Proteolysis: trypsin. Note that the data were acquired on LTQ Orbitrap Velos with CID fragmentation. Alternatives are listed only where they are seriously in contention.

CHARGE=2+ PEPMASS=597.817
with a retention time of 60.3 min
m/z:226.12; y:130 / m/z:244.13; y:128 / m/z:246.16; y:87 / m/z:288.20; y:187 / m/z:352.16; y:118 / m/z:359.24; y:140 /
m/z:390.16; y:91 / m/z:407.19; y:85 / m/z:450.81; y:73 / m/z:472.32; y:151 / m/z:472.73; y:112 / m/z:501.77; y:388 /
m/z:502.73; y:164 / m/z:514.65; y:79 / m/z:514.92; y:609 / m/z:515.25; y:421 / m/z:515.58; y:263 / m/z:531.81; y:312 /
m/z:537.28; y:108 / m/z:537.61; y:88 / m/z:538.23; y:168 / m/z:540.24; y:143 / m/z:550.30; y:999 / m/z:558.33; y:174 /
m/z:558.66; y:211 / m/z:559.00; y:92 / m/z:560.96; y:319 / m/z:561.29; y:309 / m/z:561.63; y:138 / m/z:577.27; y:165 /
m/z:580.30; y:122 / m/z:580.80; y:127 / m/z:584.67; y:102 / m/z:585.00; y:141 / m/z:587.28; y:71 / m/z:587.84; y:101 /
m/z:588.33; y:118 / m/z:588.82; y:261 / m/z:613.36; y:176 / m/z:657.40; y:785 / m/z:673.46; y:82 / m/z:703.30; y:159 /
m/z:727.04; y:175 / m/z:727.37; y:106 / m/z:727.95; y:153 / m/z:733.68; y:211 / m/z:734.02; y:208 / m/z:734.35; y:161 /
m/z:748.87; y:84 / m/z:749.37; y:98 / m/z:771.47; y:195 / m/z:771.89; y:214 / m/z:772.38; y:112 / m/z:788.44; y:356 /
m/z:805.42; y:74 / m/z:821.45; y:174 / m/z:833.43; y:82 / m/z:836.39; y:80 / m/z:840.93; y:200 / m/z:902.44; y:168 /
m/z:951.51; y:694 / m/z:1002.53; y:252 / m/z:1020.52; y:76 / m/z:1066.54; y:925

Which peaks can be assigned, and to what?
1066.54 is y9, 657.40 is y6, 951.51 is y8, 788.44 is y7, 588.82 is precursor-H2O++, 538.23 is b4, 472.32 is y4, 359.24 is y3, 226.12 is b2-H2O, 244.13 is b2, 390.16 is b3-NH3, 246.16 is y2, 407.19 is b3, 836.39 is b7, 1020.52 is b9

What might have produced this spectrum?
KN[Deamidated]YMGQILAR (prob. 0.99)

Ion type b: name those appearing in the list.
b2, b3, b4, b7 and b9.